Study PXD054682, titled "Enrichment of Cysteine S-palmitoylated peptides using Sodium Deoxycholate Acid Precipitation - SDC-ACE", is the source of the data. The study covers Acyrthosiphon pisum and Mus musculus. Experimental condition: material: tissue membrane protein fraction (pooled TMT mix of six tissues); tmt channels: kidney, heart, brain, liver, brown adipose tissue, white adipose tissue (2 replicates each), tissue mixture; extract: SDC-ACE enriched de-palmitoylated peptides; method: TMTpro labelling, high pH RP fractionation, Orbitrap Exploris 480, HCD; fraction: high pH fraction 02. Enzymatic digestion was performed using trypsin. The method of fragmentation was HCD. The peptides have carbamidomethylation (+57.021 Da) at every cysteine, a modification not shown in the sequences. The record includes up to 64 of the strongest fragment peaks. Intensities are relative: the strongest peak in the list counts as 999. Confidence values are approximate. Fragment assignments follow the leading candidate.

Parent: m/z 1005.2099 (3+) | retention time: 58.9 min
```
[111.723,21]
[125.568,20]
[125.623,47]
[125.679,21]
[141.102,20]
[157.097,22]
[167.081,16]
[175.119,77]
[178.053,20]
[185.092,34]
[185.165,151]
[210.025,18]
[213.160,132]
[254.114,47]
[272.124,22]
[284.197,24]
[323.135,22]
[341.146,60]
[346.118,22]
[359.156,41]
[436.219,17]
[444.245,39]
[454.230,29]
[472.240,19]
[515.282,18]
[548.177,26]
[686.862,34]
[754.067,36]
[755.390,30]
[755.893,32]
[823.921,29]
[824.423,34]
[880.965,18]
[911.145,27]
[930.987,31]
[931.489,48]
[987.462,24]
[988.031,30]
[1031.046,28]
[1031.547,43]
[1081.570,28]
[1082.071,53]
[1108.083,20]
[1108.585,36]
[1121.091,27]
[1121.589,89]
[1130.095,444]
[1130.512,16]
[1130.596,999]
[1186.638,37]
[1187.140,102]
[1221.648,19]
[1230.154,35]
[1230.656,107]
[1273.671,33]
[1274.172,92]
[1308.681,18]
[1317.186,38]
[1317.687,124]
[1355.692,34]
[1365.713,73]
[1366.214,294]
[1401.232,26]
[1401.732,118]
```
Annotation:
175.119 → y1 +R
686.862 → y12²⁺
755.390 → y13²⁺ +H
823.921 → y14²⁺ +H
930.987 → y16²⁺ +TI
1031.046 → y18²⁺ +SL
1081.570 → y19²⁺ +T
1130.095 → y20²⁺ +P
1186.638 → y21²⁺ +L
1230.154 → y22²⁺ +S
1273.671 → y23²⁺ +S
1317.186 → y24²⁺ +S
1365.713 → y25²⁺ +P
1401.232 → y26²⁺ +A
213.160 → b2 +VI
284.197 → b3 +A
1355.692 → y12-NH3
1121.091 → y20-H2O²⁺
1121.589 → y20-NH3²⁺
1221.648 → y22-NH3²⁺
1308.681 → y24-NH3²⁺
185.165 → a2
254.114 → internal PSS-H2O
272.124 → internal PSS
359.156 → internal PSSS
472.240 → internal PSSSL
755.893 → y13²⁺+i
824.423 → y14²⁺+i
931.489 → y16²⁺+i
1031.547 → y18²⁺+i
1082.071 → y19²⁺+i
1130.596 → y20²⁺+i
1187.140 → y21²⁺+i
1274.172 → y23²⁺+i
Best hit: VIAPSSSLPTSLTIHHPRESSNVVVTER (99%)
Calculated mass: 3012.5992 Da; Bonds covered: 14 of 27; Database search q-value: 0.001; Protein's organism: Homo sapiens; Precursor neutral mass: 3012.608 Da; Order not shown by the fragments: V1-I2, S11-L12, T13-I14, P17-E27